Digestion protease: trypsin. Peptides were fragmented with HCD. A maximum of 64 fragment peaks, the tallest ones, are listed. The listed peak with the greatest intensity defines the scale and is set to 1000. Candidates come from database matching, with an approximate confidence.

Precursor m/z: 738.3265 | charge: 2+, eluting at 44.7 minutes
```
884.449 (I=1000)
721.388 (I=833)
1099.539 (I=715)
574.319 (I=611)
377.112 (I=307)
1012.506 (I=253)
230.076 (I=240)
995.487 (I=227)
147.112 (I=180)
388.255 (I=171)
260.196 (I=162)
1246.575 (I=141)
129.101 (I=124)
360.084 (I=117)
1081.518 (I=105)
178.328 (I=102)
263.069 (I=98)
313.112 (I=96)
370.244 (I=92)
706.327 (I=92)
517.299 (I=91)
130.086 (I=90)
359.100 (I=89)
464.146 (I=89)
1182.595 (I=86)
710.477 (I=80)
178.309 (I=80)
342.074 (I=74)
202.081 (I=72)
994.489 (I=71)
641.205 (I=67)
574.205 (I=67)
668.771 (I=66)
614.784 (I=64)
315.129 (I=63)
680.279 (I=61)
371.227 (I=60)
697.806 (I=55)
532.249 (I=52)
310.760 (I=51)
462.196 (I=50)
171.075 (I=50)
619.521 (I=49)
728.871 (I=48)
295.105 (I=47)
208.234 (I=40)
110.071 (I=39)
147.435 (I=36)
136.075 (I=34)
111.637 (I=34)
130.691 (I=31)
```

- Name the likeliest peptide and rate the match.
  NDM[Oxidation]SQYFGEQLK
Match probability: 99%

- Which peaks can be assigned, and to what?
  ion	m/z
y1-H2O	129.101
y1-NH3	130.086
immonium Y	136.075
y1	147.112
a2	202.081
b2	230.076
y2	260.196
int DM[Oxidation]	263.069
b3-CH4SO	313.112
int GEQ	315.129
b3-H2O	359.100
b3-NH3	360.084
y3-H2O	370.244
y3-NH3	371.227
b3	377.112
y3	388.255
int FGEQ	462.196
b4	464.146
y4	517.299
y5	574.319
y10-H2O 2+	614.784
precursor-CH4SO 2+	706.327
y6	721.388
y7	884.449
y8-H2O	994.489
y8-NH3	995.487
y8	1012.506
y9	1099.539
y10	1246.575

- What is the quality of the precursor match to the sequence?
  The error is -0.9 ppm, given a calculated m/z of 738.3272.